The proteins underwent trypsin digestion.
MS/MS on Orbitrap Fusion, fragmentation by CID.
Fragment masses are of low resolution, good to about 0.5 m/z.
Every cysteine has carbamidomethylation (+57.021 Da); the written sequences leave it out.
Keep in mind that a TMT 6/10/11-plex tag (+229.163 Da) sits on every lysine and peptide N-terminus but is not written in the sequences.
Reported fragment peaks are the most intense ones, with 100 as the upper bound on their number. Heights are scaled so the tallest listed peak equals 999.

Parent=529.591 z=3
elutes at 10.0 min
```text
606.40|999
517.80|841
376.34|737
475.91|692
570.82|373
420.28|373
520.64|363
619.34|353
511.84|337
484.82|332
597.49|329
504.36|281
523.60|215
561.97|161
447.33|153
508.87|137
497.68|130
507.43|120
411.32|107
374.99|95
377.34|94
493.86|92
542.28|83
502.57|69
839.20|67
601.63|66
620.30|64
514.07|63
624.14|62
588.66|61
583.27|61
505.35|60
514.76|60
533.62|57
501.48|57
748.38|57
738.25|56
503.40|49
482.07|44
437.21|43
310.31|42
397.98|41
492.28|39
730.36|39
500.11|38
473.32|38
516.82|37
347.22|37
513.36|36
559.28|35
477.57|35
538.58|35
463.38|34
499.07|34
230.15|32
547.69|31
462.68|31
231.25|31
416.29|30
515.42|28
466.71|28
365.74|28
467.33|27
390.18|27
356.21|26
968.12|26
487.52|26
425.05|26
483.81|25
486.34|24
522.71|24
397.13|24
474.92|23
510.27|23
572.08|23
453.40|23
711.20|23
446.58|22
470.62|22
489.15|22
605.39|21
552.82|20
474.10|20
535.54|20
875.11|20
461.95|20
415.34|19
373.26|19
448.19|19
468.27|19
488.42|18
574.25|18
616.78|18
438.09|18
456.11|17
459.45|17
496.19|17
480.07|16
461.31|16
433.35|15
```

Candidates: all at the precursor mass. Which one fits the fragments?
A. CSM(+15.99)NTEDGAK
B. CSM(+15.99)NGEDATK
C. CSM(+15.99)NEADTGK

A, sequence CSM(+15.99)NTEDGAK. For the b and y ions, the match counts are 15 for A, 8 for B and 8 for C.

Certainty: 99%
Matched peaks: b_9(2+) (606.40), y_1 (376.34), b_6-18(2+) (475.91), b_8(2+) (570.82), b_5(2+) (420.28), y_4 (619.34), b_6(2+) (484.82), b_9-18(2+) (597.49), y_3 (504.36), precursor-18(3+) (523.60), b_8-18(2+) (561.97), y_2 (447.33), b_5-18(2+) (411.32), y_5(2+) (374.99), y_1 13C (377.34), b_7(2+) (542.28), y_4 13C (620.30), y_3 13C (505.35), y_5 (748.38), b_4 (738.25), b_1 (390.18), y_3-18 (486.34), y_2 13C (448.19)